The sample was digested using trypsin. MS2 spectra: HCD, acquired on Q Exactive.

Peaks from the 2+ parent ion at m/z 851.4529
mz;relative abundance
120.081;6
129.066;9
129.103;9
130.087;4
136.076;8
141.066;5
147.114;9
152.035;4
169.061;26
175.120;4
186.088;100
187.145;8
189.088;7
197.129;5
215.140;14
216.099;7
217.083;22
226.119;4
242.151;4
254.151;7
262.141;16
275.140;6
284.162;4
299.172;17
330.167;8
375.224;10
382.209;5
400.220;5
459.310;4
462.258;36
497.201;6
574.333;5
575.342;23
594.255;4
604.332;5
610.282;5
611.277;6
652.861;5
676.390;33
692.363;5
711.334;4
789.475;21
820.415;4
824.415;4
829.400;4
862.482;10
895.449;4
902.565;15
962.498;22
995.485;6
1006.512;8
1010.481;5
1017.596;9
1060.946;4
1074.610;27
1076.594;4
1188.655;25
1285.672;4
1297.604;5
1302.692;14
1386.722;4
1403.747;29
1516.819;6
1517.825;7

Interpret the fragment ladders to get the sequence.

With m/z 851.4529 and charge 2+, the precursor has a neutral mass of 1700.891 Da.

In the y series, reading runs from the C-terminus and begins at water plus a proton (19.018):
y1 147.114: +128.096 = K
y2 262.141: +115.027 = D
y3 375.224: +113.083 = L/I
y4 462.258: +87.034 = S
y5 575.342: +113.084 = L/I
y6 676.390: +101.048 = T
y7 789.475: +113.085 = L/I
y8 902.565: +113.090 = L/I
y9 1017.596: +115.031 = D
y10 1074.610: +57.014 = G
y11 1188.655: +114.045 = N
y12 1302.692: +114.037 = N
y13 1403.747: +101.055 = T
y14 1516.819: +113.072 = L/I
From the last y ion up to MH+: 185.08 = possibly A + N, or G + Q (order not shown)

b series read N-terminus first; origin at a proton (1.007):
b2 186.088: +185.081 = possibly A + N, or G + Q (order not shown)
b3 299.172: +113.084 = L/I
b4 400.220: +101.048 = T

From these steps alone: [185.081 Da]LTNNGDLLTLSLDK. I and L are not distinguished.

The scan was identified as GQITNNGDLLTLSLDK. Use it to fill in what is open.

Gap 185.081 -> GQ (185.080)
Whole peptide: calculated 1700.894 Da, measured 1700.891.

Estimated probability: 0.99
Fragment assignments: 129.103 y1-H2O; 130.087 y1-NH3; 147.114 y1; 169.061 b2-NH3; 186.088 b2; 187.145 internal IT-CO; 197.129 internal IT-H2O; 215.140 internal IT; 216.099 internal TN; 242.151 internal QI; 262.141 y2; 299.172 b3; 375.224 y3; 382.209 b4-H2O; 400.220 b4; 462.258 y4; 575.342 y5; 611.277 b6-NH3; 676.390 y6; 789.475 y7; 902.565 y8; 1017.596 y9; 1074.610 y10; 1188.655 y11; 1285.672 y12-NH3; 1302.692 y12; 1386.722 y13-NH3; 1403.747 y13; 1516.819 y14; 1517.825 y14 isotope